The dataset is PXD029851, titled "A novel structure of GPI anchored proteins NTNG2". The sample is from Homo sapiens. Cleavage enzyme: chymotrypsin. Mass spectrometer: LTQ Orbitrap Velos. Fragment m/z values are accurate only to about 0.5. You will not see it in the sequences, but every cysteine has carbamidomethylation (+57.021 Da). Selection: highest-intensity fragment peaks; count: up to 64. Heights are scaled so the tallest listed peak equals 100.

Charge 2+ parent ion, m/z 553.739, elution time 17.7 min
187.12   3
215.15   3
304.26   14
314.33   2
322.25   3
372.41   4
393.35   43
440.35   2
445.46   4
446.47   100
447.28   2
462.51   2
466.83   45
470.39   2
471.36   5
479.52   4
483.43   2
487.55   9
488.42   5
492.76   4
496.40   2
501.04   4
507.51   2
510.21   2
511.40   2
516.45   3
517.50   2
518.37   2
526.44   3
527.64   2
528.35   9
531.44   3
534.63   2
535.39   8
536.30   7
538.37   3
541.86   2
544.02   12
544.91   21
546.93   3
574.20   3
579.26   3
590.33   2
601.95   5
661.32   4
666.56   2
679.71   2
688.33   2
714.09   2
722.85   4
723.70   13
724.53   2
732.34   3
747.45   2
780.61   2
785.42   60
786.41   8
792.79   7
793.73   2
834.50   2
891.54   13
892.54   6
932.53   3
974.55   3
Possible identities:
1) SSFPCPAGHF (prob. 99%)
Mods: only the fixed ones
Formula: C50H67N13O14S
Monoisotopic mass: 1105.4651 Da
Intensity explained: 40%
Cleavages seen: 5 of 9
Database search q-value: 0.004
Taxon: Homo sapiens
Termini: one end was not made by the enzyme
Assigned peaks:
  304.26 b3-H2O
  322.25 b3
  393.35 y7²⁺
  466.83 y8²⁺
  528.35 y5
  544.91 parent-H2O²⁺
  579.26 b5
  688.33 y6
  747.45 b7
  785.42 y7
  932.53 y8